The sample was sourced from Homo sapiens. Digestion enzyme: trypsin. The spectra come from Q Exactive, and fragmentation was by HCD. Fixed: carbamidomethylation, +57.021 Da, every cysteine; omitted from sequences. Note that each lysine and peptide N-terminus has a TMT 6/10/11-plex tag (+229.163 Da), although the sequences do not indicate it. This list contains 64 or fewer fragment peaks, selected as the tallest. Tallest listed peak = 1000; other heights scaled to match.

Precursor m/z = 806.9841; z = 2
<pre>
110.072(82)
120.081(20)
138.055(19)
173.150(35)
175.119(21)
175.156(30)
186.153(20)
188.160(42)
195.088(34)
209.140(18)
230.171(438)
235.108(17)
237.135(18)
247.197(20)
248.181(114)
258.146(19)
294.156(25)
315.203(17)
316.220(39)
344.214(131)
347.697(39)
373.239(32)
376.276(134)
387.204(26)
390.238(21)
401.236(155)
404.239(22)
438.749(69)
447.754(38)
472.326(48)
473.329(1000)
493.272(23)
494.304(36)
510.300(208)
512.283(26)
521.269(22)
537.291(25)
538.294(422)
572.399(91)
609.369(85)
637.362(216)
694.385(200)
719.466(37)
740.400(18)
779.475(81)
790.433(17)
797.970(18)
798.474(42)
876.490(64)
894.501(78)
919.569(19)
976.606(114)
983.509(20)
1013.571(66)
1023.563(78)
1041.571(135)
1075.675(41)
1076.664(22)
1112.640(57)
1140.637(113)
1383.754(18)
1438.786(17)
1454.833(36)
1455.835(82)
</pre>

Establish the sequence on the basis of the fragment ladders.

The neutral mass calculated from the precursor m/z 806.9841 and charge 2+ is 1611.954 Da.

y series, read from the C-terminus, starting from water plus a proton (19.018):
y1 376.276: +357.258 = K(+229.16)
y2 473.329: +97.053 = P
y3 572.399: +99.070 = V
y4 719.466: +147.067 = F
y 976.606: +257.140 = a gap (could be R + T, in either order)
y 1075.675: +99.069 = V
MH+ - last y ion: 537.29 = residues not identified by this step

b ladder as read from the N-terminus, with a proton (1.007) as the base:
b1 344.214: +343.207 = N with the terminal +229.16
b2 401.236: +57.022 = G
b3 538.294: +137.058 = H
b4 637.362: +99.068 = V
b5 694.385: +57.023 = G
b7 894.501: +200.116 = a gap (could be L/I + S, or T + V, in either order)
b8 1041.571: +147.070 = F
b9 1140.637: +99.066 = V
What is left from the last b ion to MH+ less water: 454.31 = a gap (could be K(+229.16) + P, in either order)

Sequence with mass gaps: NGHVG[200.116]FVPK.

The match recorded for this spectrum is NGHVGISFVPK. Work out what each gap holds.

The gap of 200.116 is IS, calculated 200.116.
The peptide's calculated mass is 1611.950 Da.

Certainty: near certain, 99%
Peak assignments: imm H at 110.072; imm F at 120.081; internal-GH at 195.088; internal-HV-CO at 209.140; whole tag at 230.171; internal-SF at 235.108; internal-HV at 237.135; internal-GIS at 258.146; internal-GHV at 294.156; a1 at 316.220; b1 at 344.214; b5^2+ at 347.697; a2 at 373.239; y1 at 376.276; b2 at 401.236; b6^2+ at 404.239; b7-H2O^2+ at 438.749; b7^2+ at 447.754; y2 at 473.329; a3 at 510.300; b8-H2O^2+ at 512.283; b3-NH3 at 521.269; b3 at 538.294; y3 at 572.399; a4 at 609.369; b4 at 637.362; b5 at 694.385; y4 at 719.466; prec-NH3^2+ at 798.474; b7-H2O at 876.490; b7 at 894.501; y7 at 976.606; a8 at 1013.571; b8-H2O at 1023.563; b8 at 1041.571; y8 at 1075.675; a9 at 1112.640; b9 at 1140.637